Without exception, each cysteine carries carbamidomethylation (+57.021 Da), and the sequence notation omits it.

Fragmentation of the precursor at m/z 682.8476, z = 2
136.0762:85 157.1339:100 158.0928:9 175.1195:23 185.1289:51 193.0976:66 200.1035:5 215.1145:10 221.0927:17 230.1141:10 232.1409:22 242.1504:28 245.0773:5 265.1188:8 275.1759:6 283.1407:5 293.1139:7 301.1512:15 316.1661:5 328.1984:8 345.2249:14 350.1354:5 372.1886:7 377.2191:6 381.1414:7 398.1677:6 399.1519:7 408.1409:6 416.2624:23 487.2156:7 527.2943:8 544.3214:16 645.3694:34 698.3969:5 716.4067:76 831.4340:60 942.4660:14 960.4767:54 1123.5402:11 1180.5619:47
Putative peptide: ALGYEN[+0.9840]ATQALGR, secure
Modified residues: deamidation on N6 | Formula: C58H93N17O21 | Calculated mass: 1363.6732 Da | Taxon: Mus musculus | Neutral mass: 1363.681 Da | Stretches of unproven order: A1-L2
Ions assigned: {"imm. Y": 136.0762, "a2": 157.1339, "y1-17": 158.0928, "y1": 175.1195, "b2": 185.1289, "int. GY-28": 193.0976, "int. QA": 200.1035, "y2-17": 215.1145, "int. GY": 221.0927, "int. TQ": 230.1141, "y2": 232.1409, "b3": 242.1504, "int. EN[+0.9840]": 245.0773, "int. YE-28": 265.1188, "int. ATQ-18": 283.1407, "int. YE": 293.1139, "int. ATQ": 301.1512, "y3-17": 328.1984, "y3": 345.2249, "int. GYE": 350.1354, "int. ATQA": 372.1886, "int. YEN[+0.9840]": 408.1409, "y4": 416.2624, "y5-17": 527.2943, "y5": 544.3214, "y6": 645.3694, "y7-18": 698.3969, "y7": 716.4067, "y8": 831.4340, "y9-18": 942.4660, "y9": 960.4767, "y10": 1123.5402, "y11": 1180.5619}

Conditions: Species sampled: Mus musculus. Sample details: strain: C57BL/6J; material: pancreatic islets.